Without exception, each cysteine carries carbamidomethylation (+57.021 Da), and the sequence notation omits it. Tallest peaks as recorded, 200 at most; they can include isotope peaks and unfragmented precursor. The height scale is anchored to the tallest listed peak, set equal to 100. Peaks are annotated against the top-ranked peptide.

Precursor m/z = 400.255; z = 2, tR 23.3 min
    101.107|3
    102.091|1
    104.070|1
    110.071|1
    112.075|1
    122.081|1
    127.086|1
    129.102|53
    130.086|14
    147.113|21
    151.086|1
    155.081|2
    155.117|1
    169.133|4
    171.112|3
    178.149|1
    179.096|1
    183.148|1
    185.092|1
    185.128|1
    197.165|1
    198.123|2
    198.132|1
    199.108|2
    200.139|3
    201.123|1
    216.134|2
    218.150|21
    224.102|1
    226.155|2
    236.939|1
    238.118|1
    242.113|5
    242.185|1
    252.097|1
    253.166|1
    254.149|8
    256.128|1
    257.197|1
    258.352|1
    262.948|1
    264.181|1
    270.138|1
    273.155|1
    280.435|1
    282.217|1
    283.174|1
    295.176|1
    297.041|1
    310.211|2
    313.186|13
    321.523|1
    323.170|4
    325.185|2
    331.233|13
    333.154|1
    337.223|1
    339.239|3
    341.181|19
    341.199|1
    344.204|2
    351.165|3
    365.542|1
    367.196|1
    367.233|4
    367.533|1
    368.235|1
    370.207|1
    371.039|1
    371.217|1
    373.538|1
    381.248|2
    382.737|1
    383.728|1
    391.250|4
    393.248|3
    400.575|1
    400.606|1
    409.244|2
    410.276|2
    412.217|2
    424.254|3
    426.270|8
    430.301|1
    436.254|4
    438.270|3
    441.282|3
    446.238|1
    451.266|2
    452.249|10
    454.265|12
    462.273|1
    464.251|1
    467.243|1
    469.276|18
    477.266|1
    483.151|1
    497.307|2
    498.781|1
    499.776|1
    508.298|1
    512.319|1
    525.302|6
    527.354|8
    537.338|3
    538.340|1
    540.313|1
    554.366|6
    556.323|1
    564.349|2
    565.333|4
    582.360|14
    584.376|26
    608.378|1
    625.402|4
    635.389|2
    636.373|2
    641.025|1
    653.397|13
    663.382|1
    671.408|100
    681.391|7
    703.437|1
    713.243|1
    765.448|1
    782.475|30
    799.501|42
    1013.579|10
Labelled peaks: 147.113 = y1; 218.150 = y2; 331.233 = y3; 430.301 = y4; 527.354 = y5; 264.181 = y5^2; 584.376 = y6; 671.408 = y7; 216.134 = b2; 273.155 = b3; 370.207 = b4; 469.276 = b5; 582.360 = b6; 653.397 = b7; 129.102 = y1-H2O; 130.086 = y1-NH3; 200.139 = y2-H2O; 201.123 = y2-NH3; 198.123 = b2-H2O; 199.108 = b2-NH3; 256.128 = b3-NH3; 451.266 = b5-H2O; 452.249 = b5-NH3; 564.349 = b6-H2O; 565.333 = b6-NH3; 283.174 = b6-NH3^2; 635.389 = b7-H2O; 636.373 = b7-NH3; 101.107 = a1; 441.282 = a5; 554.366 = a6; 625.402 = a7; 391.250 = parent-H2O^2; 799.501 = parent; 127.086 = GP-CO internal; 155.081 = GP internal; 185.128 = IA internal; 224.102 = SGP-H2O internal; 242.113 = SGP internal; 254.149 = GPV internal; 310.211 = PVI internal; 341.181 = SGPV internal; 367.233 = GPVI internal; 381.248 = PVIA internal; 368.235 = GPVI internal iso1
Putative peptide: KSGPVIAK - 0.99
Modifications: none
Chemical formula: C36H66N10O10
Bond coverage: 7 of 7
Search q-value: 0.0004
Protein match: Formin-binding protein 4 (FNBP4, Q8N3X1)
Position in protein: 290-297
Organism: Homo sapiens
Measured neutral mass: 798.495 Da

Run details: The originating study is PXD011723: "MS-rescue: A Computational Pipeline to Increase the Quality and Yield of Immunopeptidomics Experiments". Source species: Homo sapiens. Data were acquired on peptides that had not been treated with a protease. Instrument used: Orbitrap Fusion Lumos.